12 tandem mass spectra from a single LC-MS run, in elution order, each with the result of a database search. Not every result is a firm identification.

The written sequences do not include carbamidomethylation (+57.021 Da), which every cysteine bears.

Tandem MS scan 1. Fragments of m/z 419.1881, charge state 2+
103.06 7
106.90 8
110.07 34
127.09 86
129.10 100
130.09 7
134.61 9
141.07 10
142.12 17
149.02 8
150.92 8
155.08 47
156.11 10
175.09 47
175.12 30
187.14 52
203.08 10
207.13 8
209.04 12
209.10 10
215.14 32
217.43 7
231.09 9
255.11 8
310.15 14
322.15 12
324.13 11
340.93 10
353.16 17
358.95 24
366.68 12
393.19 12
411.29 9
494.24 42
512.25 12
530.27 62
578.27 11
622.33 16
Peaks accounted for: none made
Plausible peptides: none found

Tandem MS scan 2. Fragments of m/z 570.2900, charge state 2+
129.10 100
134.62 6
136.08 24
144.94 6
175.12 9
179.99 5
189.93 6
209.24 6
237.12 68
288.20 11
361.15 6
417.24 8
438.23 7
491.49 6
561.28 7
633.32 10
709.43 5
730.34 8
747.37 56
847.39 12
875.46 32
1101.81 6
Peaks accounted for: 136.08 [imm(Y)] | 175.12 [y1+] | 237.12 [a2+] | 288.20 [y2+] | 417.24 [y3+] | 438.23 [y7++] | 561.28 [parent-H2O++] | 633.32 [y5+] | 730.34 [y6-NH3+] | 747.37 [y6+] | 875.46 [y7+]
Plausible peptides:
  TYKNSEELR (99%)
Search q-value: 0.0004 | Organism: Homo sapiens

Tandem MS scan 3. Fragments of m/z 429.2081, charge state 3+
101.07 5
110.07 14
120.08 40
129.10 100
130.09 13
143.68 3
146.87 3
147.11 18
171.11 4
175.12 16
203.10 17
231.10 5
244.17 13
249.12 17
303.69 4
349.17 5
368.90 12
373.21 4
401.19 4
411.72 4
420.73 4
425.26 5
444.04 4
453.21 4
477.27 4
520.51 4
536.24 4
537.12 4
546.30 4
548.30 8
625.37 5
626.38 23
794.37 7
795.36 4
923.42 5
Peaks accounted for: 120.08 [imm(F)] | 129.10 [y1-H2O+] | 130.09 [y1-NH3+] | 147.11 [y1+] | 349.17 [y3+] | 453.21 [y8-H2O++] | 477.27 [y4+] | 548.30 [y5+] | 794.37 [y7+] | 923.42 [y8+]
Plausible peptides:
  SKFEDMAKSDK (98%)
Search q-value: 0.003 | Organism: Homo sapiens

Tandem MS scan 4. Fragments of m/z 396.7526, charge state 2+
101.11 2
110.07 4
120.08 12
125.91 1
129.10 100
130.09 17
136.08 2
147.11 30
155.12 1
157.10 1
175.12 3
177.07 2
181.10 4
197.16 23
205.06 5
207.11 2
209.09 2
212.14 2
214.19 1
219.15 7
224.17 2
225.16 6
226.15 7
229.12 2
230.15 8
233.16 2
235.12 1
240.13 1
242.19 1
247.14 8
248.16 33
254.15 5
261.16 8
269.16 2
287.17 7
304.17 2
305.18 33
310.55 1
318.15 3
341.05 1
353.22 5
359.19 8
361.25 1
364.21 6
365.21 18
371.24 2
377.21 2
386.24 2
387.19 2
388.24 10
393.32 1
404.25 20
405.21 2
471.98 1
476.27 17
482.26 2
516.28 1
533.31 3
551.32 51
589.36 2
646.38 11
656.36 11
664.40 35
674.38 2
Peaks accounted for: 101.11 [a1+] | 120.08 [imm(F)] | 129.10 [y1-H2O+] | 130.09 [y1-NH3+] | 147.11 [y1+] | 157.10 [VG internal] | 214.19 [a2+] | 219.15 [FV-CO internal] | 224.17 [b2-H2O+] | 225.16 [b2-NH3+] | 230.15 [y2-H2O+] | 233.16 [IF-CO internal] | 242.19 [b2+] | 247.14 [FV internal] | 248.16 [y2+] | 261.16 [IF internal] | 287.17 [y3-H2O+] | 304.17 [FVG internal] | 305.18 [y3+] | 371.24 [b3-H2O+] | 386.24 [y4-H2O+] | 388.24 [parent-NH3++] | 404.25 [y4+] | 533.31 [y5-H2O+] | 551.32 [y5+] | 664.40 [y6+]
Plausible peptides:
  KIFVGTK (99%)
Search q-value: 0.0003 | Organism: Homo sapiens
Likely also present: M(ox)GLVETK (2+, m/z 397.21): 205.06 [b2+] | 318.15 [b3+] | 377.21 [y3+] | 476.27 [y4+] | 589.36 [y5+] | 646.38 [y6+]

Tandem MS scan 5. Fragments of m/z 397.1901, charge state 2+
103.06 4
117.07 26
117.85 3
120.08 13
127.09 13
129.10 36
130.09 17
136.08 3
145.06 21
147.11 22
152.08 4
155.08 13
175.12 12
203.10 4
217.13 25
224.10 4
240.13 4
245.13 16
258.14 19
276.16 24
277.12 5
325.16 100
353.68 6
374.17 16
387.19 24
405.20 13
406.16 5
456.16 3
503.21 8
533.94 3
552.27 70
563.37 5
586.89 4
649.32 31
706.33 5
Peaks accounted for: 117.07 [a2+] | 120.08 [imm(F)] | 127.09 [GP-CO internal] | 129.10 [y1-H2O+] | 130.09 [y1-NH3+] | 145.06 [b2+] | 147.11 [y1+] | 155.08 [GP internal] | 217.13 [PF-CO internal] | 224.10 [b3-H2O+] | 245.13 [PF internal] | 258.14 [y2-H2O+] | 276.16 [y2+] | 277.12 [FE internal] | 325.16 [y5++] | 353.68 [y6++] | 374.17 [PFE internal] | 387.19 [y3-H2O+] | 405.20 [y3+] | 406.16 [FEE internal] | 503.21 [PFEE internal] | 552.27 [y4+] | 649.32 [y5+] | 706.33 [y6+]
Plausible peptides:
  SGPFEEK (99%)
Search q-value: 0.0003 | Organism: Homo sapiens

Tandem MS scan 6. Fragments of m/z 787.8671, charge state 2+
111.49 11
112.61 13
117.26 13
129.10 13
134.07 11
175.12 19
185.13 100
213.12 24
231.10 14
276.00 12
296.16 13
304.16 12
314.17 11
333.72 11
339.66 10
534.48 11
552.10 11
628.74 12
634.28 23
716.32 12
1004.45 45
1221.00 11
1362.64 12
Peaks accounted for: none made
Plausible peptides: unassigned

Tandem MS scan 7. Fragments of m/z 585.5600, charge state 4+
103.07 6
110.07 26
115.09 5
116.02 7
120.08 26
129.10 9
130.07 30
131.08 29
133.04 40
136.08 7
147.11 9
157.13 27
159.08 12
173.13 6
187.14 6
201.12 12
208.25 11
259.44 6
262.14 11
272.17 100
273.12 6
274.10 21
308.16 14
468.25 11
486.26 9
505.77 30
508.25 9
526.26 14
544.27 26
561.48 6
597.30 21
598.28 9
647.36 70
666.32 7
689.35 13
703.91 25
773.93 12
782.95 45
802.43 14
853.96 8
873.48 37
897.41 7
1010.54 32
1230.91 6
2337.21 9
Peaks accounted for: 110.07 [imm(H)] | 129.10 [y1-H2O+] | 131.08 [GT-CO internal] | 133.04 [imm(C(cam))] | 147.11 [y1+] | 159.08 [GT internal] | 173.13 [IS-CO internal] | 201.12 [IS internal] | 262.14 [y2+] | 273.12 [SNA internal] | 486.26 [y4-H2O+] | 505.77 [y9++] | 526.26 [b5-H2O+] | 544.27 [b5+] | 597.30 [b6-H2O+] | 598.28 [b6-NH3+] | 647.36 [y12++] | 689.35 [y6+] | 703.91 [y13++] | 773.93 [y15-H2O++] | 782.95 [y15++] | 802.43 [y7+] | 853.96 [y16-H2O++] | 873.48 [y8+] | 1010.54 [y9+]
Plausible peptides:
  QTISNACGTIGLIHAIANNKDK (90%)
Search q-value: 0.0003 | Organism: Homo sapiens

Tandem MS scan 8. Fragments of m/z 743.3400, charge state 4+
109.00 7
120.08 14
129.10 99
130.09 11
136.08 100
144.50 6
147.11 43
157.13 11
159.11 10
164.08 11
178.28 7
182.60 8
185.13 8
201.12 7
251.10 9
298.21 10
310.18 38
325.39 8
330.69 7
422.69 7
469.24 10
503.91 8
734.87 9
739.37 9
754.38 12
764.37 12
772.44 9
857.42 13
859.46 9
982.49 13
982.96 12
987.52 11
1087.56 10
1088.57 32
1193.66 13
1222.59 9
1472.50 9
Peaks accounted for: none made
Plausible peptides: not identified

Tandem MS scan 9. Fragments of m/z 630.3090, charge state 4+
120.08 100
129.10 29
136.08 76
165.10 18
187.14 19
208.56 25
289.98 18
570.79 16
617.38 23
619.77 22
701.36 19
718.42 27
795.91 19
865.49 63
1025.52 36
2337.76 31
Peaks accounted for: 120.08 [imm(F)] | 136.08 [imm(Y)] | 617.38 [y5+] | 718.42 [y6+] | 865.49 [y7+] | 1025.52 [y8+]
Plausible peptides:
  GGQALRDAGYEFDICFTSVQKR (60%)

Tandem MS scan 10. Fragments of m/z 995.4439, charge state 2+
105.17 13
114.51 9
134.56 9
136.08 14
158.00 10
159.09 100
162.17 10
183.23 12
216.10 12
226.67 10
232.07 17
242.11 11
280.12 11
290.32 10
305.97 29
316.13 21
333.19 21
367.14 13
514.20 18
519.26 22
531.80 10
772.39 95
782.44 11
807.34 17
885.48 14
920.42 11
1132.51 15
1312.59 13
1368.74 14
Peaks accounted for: 136.08 [imm(Y)] | 159.09 [imm(W)] | 216.10 [b2+] | 316.13 [WE internal] | 333.19 [y2+] | 514.20 [b4-NH3+] | 519.26 [y4+] | 807.34 [y6+] | 920.42 [y7+] | 1132.51 [y9-NH3+] | 1312.59 [y10+]
Plausible peptides:
  QSWEFYQTLCQGEWK (90%)
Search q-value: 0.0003 | Organism: Homo sapiens

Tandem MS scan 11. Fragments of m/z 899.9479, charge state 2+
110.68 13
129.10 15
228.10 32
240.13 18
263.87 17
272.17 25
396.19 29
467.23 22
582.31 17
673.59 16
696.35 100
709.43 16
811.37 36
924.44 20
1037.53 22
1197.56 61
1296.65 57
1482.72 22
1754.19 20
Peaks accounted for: 696.35 [b6+] | 811.37 [b7+] | 924.44 [b8+]
Plausible peptides:
  KGVYM(ox)TDITPQGVAM(ox)R (60%)

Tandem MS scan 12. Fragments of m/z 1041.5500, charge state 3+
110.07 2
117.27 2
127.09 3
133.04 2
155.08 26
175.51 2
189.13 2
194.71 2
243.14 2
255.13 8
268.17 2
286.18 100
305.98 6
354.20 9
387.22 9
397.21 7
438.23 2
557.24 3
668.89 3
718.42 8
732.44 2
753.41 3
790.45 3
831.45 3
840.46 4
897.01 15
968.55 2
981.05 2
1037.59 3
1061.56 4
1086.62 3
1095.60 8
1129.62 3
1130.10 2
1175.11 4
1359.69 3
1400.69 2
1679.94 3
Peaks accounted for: none made
Plausible peptides: unidentified

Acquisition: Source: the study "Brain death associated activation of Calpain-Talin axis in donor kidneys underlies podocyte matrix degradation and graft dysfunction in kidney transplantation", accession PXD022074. The biological source of the sample is Homo sapiens. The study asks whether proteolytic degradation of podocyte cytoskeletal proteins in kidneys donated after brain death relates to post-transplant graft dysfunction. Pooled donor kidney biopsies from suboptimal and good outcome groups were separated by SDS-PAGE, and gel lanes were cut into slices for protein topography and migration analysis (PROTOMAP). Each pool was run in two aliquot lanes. The proteins were cleaved with trypsin. Measurements were performed with Q Exactive HF as the instrument.